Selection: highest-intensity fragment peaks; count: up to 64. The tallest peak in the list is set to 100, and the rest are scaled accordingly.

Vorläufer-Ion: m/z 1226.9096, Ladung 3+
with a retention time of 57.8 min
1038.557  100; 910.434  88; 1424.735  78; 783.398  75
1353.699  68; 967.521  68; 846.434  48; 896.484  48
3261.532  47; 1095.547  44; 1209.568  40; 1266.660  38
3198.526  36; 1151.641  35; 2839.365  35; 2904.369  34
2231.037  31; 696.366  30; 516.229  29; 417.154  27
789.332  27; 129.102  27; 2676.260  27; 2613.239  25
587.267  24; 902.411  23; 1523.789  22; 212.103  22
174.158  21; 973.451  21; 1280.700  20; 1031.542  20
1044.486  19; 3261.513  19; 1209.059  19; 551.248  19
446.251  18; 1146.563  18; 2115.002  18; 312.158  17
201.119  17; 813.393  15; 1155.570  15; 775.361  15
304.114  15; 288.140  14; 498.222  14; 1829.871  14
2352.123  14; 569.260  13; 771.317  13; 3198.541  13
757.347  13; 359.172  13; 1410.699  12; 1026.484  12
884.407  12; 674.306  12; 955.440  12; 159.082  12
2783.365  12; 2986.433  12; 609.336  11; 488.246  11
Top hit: ISESPNFGGIM(ox)LWDASQGFTNTVDGKPYVEQM(ox)K
Confidence in the match: 90%
Mods: oxidation on M11 and oxidation on M32
Molecular formula: C162H244N40O54S2
Theoretical neutral mass: 3677.7018 Da
Error: +1.4 ppm
Explained intensity: 30%
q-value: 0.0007
Order not shown by the fragments: I1-S2, E3-F7, G8-L12, D14-Q17, G18-N21, T22-D24, G25-K26, Y28-V29, E30-K33
Identified fragments: 129.102 [y1-H2O]; 201.119 [b2]; 312.158 [b3-H2O]; 551.248 [y4]; 757.347 [b7-H2O]; 775.361 [b7]; 813.393 [y6]; 846.434 [y7-CH4SO]; 910.434 [y7]; 1095.547 [y9]; 1209.059 [y21^2]; 1209.568 [y21^2+i]; 1410.699 [y12]; 1829.871 [y16]; 2231.037 [y20]; 2613.239 [y23-CH4SO]; 2904.369 [y26]; 3198.526 [y29-CH4SO]

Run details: The enzyme used for digestion was trypsin.